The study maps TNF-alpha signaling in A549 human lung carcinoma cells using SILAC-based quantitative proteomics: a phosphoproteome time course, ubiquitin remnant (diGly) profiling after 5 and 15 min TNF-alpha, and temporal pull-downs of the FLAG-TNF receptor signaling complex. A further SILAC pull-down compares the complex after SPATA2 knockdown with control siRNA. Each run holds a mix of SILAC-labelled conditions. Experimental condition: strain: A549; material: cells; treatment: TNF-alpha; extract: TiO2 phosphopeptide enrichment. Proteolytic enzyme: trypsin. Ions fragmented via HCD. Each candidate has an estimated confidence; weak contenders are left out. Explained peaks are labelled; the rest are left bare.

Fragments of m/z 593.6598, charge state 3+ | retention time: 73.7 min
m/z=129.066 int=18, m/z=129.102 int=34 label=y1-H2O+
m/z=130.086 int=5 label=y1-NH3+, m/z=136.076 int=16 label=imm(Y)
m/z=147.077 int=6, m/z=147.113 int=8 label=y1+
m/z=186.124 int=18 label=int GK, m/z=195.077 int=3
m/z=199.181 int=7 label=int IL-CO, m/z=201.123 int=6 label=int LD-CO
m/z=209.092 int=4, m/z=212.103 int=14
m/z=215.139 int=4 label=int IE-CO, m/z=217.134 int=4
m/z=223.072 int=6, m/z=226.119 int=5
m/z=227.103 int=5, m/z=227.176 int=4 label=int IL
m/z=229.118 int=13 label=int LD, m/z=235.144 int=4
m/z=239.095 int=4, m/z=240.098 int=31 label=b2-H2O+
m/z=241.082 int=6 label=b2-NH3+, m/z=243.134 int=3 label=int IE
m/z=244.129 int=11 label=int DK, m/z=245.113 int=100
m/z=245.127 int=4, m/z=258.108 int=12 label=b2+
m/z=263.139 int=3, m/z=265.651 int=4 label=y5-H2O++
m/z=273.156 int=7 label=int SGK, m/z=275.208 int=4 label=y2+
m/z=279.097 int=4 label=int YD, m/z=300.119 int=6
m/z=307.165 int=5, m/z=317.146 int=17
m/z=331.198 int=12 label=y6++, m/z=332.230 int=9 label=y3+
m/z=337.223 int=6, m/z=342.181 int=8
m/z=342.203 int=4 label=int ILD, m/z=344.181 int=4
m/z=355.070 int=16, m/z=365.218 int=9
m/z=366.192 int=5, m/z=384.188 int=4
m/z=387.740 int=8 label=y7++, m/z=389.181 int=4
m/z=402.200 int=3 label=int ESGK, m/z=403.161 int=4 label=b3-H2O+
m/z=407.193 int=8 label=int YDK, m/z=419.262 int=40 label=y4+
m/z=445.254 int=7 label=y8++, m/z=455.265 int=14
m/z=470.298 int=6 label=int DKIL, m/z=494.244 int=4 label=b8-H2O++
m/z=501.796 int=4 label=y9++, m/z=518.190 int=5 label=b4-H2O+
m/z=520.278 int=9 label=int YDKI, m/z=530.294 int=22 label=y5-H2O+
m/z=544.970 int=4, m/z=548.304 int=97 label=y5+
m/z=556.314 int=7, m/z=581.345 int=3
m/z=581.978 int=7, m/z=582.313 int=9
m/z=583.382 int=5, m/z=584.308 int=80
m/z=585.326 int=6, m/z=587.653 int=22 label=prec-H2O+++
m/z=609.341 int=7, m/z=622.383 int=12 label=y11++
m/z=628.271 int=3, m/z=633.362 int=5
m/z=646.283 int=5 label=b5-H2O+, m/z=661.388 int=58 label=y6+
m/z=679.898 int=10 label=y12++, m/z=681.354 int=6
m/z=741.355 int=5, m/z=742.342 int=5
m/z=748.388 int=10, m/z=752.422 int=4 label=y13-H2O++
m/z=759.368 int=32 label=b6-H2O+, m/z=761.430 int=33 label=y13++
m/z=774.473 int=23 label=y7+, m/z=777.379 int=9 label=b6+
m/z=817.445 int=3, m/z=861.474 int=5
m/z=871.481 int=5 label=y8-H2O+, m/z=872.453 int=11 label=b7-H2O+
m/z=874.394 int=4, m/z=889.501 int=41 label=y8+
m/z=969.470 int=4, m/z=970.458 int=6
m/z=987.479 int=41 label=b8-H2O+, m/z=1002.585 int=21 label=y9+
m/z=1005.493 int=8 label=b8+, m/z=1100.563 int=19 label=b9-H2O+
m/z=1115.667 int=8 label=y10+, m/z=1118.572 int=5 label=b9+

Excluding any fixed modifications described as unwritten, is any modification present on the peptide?
Negative.

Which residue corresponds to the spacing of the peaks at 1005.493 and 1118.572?
The gap amounts to 113.079; the matching residue is leucine or isoleucine (L/I) at residue mass 113.084.

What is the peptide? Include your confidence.
EQYDKILDLIESGKK - 0.99

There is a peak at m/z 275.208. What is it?
m/z 275.208 represents y2+, namely the last 2 residues (KK), charge 1+.

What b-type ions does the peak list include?
b2, b6, b8 and b9.

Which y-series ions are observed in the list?
y1, y2, y3, y4, y5, y6, y7, y8, y9, y10, y11, y12 and y13.

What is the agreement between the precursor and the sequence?
The mass error is +6.4 ppm, as the calculated m/z is 593.6560.